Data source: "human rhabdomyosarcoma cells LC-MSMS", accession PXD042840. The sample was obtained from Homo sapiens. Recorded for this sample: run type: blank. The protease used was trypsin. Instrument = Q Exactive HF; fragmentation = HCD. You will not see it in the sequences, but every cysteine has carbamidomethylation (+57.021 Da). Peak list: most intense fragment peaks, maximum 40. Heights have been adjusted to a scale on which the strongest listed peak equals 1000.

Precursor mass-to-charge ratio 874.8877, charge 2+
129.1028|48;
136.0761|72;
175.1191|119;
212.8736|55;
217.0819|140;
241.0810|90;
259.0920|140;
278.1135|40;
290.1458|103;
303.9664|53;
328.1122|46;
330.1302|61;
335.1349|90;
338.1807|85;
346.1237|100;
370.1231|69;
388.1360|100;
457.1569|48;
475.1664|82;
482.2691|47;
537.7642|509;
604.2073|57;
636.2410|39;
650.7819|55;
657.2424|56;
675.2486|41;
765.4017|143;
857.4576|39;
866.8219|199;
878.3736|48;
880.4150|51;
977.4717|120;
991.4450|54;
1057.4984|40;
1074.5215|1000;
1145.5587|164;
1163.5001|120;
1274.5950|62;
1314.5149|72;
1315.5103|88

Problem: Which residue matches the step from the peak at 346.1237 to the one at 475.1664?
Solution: The separation is 129.0427, consistent with glutamate (E) at residue mass 129.0426.

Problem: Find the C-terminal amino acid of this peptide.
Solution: The residue is arginine (R).

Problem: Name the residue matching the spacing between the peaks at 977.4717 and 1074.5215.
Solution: Gap of 97.0498 observed, consistent with residue mass 97.0528 for proline (P).

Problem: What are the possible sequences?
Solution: SEEEEAPPDGAVAEYR [confident]

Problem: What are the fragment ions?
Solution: 136.0761 imm(Y) | 175.1191 y1 | 217.0819 b2 | 241.0810 int(EE-H2O) | 259.0920 int(EE) | 328.1122 b3-H2O | 330.1302 int(EEA) | 338.1807 y2 | 346.1237 b3 | 370.1231 int(EEE-H2O) | 388.1360 int(EEE) | 457.1569 b4-H2O | 475.1664 b4 | 537.7642 y10++ | 604.2073 b5 | 657.2424 b6-H2O | 675.2486 b6 | 880.4150 y8 | 977.4717 y9 | 1057.4984 y10-NH3 | 1074.5215 y10 | 1145.5587 y11 | 1274.5950 y12

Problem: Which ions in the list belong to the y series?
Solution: y1, y2, y8, y9, y10, y11 and y12.

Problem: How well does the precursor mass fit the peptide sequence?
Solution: By calculation the m/z is 874.8841, which means an error of +4.1 ppm.